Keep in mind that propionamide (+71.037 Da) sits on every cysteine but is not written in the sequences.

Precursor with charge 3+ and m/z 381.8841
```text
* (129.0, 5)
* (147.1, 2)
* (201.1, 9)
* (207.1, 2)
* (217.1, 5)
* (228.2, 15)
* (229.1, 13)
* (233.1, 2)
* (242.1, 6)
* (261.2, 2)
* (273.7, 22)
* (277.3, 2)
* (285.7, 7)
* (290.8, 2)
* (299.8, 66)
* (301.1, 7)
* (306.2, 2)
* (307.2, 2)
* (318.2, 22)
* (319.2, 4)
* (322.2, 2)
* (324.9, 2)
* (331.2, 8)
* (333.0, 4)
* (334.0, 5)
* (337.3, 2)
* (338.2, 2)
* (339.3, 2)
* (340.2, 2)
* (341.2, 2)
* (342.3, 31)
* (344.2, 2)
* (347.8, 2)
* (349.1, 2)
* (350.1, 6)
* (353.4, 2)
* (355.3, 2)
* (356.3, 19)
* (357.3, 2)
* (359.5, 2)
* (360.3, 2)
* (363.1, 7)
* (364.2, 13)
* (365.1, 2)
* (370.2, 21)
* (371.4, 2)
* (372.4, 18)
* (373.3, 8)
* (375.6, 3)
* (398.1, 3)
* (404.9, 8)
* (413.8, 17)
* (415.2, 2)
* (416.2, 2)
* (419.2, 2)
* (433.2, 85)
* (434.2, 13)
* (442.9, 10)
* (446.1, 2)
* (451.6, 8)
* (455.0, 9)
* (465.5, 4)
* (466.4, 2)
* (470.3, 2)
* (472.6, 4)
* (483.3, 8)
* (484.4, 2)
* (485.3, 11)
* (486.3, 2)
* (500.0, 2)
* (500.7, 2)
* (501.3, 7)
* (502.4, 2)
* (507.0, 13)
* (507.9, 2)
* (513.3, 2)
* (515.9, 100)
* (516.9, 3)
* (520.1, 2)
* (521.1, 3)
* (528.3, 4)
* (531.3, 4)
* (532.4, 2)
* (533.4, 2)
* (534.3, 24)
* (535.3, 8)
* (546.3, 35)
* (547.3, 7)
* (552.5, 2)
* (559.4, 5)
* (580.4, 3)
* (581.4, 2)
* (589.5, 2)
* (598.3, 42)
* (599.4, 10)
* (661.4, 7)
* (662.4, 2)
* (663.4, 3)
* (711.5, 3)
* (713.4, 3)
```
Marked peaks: y1 +K = 147.1, y2 +N = 261.2, y3 +G = 318.2, y4 +D = 433.2, y5 +I = 546.3, y5²⁺ = 273.7, y9²⁺ = 515.9, b2 +IK = 242.1, b3 +Q = 370.2, b4 +I = 483.3, b5 +D = 598.3, b5²⁺ = 299.8, b6 +I = 711.5, b6²⁺ = 356.3, b7²⁺ +D = 413.8, y9-H2O²⁺ = 507.0, a3 = 342.3, b3+i = 371.4, y4+i = 434.2, b4+i = 484.4, y5+i = 547.3, b5+i = 599.4
Proposed peptide: IKQIDIDGNK
Confidence: very strong
Modifications: none | Formula: C49H86N14O17 | Cleavages seen: 9 of 9 | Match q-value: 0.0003 | Neutral mass: 1142.630 Da

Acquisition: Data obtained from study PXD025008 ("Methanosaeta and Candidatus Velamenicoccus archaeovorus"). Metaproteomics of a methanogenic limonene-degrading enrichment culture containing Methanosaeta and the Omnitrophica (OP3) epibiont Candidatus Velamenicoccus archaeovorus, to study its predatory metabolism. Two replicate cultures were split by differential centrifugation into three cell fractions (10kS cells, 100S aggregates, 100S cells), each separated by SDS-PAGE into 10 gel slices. The sample: run type: fraction series; organism: Methanosaeta and Candidatus Velamenicoccus archaeovorus (enrichment culture); material: cells; medium: methanogenic medium with limonene as carbon source; fraction: gel slice 02. Peptides were generated by digestion with trypsin. The spectra come from LTQ Orbitrap Velos, and fragmentation was by CID. Fragment masses are of low resolution, good to about 0.5 m/z.